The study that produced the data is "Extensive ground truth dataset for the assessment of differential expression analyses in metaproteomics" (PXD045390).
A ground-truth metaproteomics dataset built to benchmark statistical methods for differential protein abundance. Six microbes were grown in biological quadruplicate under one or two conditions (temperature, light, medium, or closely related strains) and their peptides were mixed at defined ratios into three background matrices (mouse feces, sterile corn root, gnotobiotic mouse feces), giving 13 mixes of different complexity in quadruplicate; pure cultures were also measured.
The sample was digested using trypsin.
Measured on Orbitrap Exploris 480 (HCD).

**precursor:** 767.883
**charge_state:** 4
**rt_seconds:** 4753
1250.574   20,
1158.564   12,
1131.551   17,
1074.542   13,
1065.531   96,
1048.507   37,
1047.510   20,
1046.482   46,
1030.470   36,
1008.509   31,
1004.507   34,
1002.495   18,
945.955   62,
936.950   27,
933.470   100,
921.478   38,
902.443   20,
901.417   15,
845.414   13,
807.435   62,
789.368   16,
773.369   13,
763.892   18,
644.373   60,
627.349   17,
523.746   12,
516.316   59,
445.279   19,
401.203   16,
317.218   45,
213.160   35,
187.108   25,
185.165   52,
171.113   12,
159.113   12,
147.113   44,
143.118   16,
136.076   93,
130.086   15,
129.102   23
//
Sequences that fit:
  LVYEHMQEKPASLYGSGLGSNYQAQGLK - very high
PTMs: none; Formula: C136H210N36O43S; Calculated mass: 3067.5073 Da; Intensity explained: 78%; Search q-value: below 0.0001; Neutral mass: 3067.503 Da; Residues the ladder does not order: L1-V2, Y3-M6, P10-L13, G15-G17, G26-L27
Marked peaks:
129.10 → y1-H2O+
130.09 → y1-NH3+
136.08 → immonium Y
143.12 → internal-GL-CO
147.11 → y1+
159.11 → y3++
171.11 → internal-GL
185.17 → a2+
213.16 → b2+
317.22 → y3+
445.28 → y4+
516.32 → y5+
627.35 → y6-NH3+
644.37 → y6+
763.89 → b13++
773.37 → b6+
807.44 → y7+
845.41 → b14++
901.42 → b7+
921.48 → y8+
936.95 → b17-H2O++
945.96 → b17++
1002.50 → b18++
1008.51 → y9+
1030.47 → b8+
1047.51 → y10-H2O+
1048.51 → y10-NH3+
1065.53 → y10+
1074.54 → b20++
1131.55 → b21++
1158.56 → b9+
Likely co-fragmented peptide: SVVDMAPETM(+15.99)GALAK (2+, m/z 768.38): b2+ 187.11, b4+ 401.20, y9+ 933.47, y10+ 1004.51, y12+ 1250.57